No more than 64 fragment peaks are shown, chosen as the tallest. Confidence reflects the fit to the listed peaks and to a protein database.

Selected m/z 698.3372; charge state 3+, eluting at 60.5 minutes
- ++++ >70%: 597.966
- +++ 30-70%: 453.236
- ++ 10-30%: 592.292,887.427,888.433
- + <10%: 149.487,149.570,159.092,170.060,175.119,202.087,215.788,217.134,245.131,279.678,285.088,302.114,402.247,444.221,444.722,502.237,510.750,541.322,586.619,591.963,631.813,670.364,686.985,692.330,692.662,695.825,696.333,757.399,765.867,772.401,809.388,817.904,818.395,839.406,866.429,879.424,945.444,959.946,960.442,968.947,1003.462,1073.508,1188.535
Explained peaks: 175.119 -> y1, 402.247 -> y3, 279.678 -> y4²⁺, 453.236 -> y7²⁺, 510.750 -> y8²⁺, 631.813 -> y10²⁺, 696.333 -> y11²⁺, 597.966 -> y14³⁺, 302.114 -> b2, 1073.508 -> b8, 1188.535 -> b9, 959.946 -> b15²⁺, 541.322 -> y4-NH3, 670.364 -> y5-NH3, 757.399 -> y6-NH3, 888.433 -> y7-NH3, 444.722 -> y7-NH3²⁺, 1003.462 -> y8-NH3, 502.237 -> y8-NH3²⁺, 765.867 -> y12-NH3²⁺, 839.406 -> y13-NH3²⁺, 945.444 -> y15-NH3²⁺, 692.330 -> parent-H2O³⁺, 692.662 -> parent-NH3³⁺, 217.134 -> internal PF-CO, 245.131 -> internal PF, 772.401 -> internal PFRELE, 159.092 -> imm(W), 960.442 -> b15²⁺+i
First choice: WDPFRELEDMSERLNR [99%]
Mods: none | Formula: C90H137N27O29S | Calculated mass: 2091.9796 Da | Bonds covered: 8 of 15 | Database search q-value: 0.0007 | Protein: Heat shock protein, Hsp20 family (NITINOP_2324, A0A0S4KVD4) | Position in protein: 6-21 | Species: Candidatus Nitrospira | Observed mass: 2091.990 Da | Stretches of unproven order: W1-D2, P3-R5, L7-E8, M10-E12, L14-N15

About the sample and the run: In terms of species, the sample is from Candidatus Nitrospira inopinata. The sample was digested using trypsin. Instrument: Q Exactive HF; fragmentation: HCD.